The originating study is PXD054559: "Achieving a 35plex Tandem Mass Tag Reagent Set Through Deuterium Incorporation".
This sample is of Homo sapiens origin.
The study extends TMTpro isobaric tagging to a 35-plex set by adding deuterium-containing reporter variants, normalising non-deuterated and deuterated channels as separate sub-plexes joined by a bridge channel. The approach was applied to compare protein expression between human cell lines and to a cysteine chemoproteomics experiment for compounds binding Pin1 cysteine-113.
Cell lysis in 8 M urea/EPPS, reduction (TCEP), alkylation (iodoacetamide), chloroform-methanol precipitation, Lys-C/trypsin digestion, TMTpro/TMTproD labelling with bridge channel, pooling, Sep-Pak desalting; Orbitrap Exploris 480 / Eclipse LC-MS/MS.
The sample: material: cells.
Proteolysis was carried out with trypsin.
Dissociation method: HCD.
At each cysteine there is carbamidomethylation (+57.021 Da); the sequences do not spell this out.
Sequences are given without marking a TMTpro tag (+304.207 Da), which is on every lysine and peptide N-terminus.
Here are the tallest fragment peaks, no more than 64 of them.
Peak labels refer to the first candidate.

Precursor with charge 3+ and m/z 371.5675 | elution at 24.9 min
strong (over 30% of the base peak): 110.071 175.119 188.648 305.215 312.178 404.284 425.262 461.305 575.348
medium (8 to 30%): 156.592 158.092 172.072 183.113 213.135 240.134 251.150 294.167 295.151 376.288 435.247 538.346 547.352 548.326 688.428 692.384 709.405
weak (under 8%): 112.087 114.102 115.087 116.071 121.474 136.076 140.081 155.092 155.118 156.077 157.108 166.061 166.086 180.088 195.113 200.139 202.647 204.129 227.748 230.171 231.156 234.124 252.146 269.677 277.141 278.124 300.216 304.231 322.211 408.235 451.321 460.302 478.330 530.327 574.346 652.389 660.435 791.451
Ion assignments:
110.071,H immonium
112.087,R-NH3 immonium
156.592,y2++
157.108,y1-H2O
158.092,y1-NH3
172.072,internal GN
175.119,y1
213.135,y3++
251.150,internal LH
269.677,y4++
294.167,y2-H2O
295.151,y2-NH3
305.215,tag ion
312.178,y2
376.288,a1
404.284,b1
408.235,y3-NH3
425.262,y3
461.305,b2
538.346,y4
547.352,a3
575.348,b3
652.389,y5
660.435,a4
688.428,b4
692.384,y6-NH3
709.405,y6
Proposed peptides:
- VGNILHR (prob. 99%)
Mods: only the fixed ones
Molecular formula: C43[13C]7H86N14[15N]2O12
Monoisotopic mass: 1111.6787 Da
Protein match: WD repeat-containing protein 62 (WDR62, O43379)
Protein positions: 1412-1418
Protein's organism: Homo sapiens
Measured neutral mass: 1111.681 Da